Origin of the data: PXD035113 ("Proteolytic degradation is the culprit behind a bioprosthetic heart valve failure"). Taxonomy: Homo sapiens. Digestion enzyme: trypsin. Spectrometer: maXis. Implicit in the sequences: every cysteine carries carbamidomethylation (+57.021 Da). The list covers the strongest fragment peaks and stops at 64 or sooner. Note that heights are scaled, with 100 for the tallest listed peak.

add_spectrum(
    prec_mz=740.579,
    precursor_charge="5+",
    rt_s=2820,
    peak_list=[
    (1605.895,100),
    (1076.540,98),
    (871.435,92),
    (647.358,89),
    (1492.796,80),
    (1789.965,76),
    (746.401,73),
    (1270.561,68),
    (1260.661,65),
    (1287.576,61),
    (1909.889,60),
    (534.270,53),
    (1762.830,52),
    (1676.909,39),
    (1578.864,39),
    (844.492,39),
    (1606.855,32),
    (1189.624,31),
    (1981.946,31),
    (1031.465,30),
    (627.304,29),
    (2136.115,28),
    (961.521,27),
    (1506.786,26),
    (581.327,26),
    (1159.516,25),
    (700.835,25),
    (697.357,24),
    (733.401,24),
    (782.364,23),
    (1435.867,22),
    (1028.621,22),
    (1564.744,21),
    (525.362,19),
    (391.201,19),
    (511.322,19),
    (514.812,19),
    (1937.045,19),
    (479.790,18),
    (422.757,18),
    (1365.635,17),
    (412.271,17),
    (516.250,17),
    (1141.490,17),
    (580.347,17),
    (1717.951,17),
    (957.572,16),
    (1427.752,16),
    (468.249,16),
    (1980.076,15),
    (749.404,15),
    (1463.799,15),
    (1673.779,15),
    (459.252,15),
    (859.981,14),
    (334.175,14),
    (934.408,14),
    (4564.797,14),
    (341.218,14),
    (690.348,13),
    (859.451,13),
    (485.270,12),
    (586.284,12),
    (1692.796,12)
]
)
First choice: FKDLGEEN[Deamidated]FKALVLIAFAQYLQQCPFEDHVK - 0.95
Mods: deamidation on N8 | Formula: C172H256N40O49S | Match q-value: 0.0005 | From protein: Albumin (ALB, P02768) | Residues: 35-65 | Species: Homo sapiens | Observed mass: 3697.859 Da | Order not fixed by the main ion series: F1-D3, L4-E6, E7-N8, F9-L12, A18-Q19, P25-F26, E27-K31
Annotated peaks: b3+ 391.201; y5+ 627.304; b6+ 690.348; b12++ 697.357; y11++ 700.835; y12++ 782.364; b15++ 859.981; y7+ 871.435; b8+ 934.408; y8+ 1031.465; y9-H2O+ 1141.490; y9+ 1159.516; y10-NH3+ 1270.561; y10+ 1287.576; b13+ 1492.796; y13-H2O+ 1673.779; y14+ 1762.830; b16+ 1789.965; y15+ 1909.889; b17+ 1937.045; b19+ 2136.115